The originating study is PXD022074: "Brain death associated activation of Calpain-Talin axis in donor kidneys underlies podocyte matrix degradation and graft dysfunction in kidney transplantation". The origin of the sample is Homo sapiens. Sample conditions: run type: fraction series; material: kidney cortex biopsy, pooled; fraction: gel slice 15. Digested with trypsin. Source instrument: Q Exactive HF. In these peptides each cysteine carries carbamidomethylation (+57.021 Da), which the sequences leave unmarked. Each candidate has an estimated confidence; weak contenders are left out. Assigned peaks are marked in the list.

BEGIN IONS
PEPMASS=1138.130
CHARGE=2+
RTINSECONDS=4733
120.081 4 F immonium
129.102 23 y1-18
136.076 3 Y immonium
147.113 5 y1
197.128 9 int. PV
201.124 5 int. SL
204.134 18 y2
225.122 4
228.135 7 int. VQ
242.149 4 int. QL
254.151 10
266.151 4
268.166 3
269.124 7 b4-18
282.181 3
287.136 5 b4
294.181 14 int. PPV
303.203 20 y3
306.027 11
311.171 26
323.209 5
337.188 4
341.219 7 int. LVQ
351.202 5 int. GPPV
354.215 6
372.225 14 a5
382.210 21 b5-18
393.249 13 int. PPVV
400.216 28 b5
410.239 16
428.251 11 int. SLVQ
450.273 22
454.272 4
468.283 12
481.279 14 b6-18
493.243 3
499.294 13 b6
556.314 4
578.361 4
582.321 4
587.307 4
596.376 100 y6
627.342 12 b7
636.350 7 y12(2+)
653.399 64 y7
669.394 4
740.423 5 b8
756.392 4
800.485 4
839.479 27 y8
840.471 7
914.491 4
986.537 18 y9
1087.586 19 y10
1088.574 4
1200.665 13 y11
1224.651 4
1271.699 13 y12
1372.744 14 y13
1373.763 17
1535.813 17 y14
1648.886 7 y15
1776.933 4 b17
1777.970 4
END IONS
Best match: AGASLVQLYTALTFWGPPVVGK, 99%
Monoisotopic mass: 2274.2412 Da; Share of listed intensity explained: 74%; Bonds covered: 17 of 21; From protein: Dihydroorotate dehydrogenase (quinone), mitochondrial (DHODH, Q02127); Position in protein: 347-368; Neutral mass: 2274.245 Da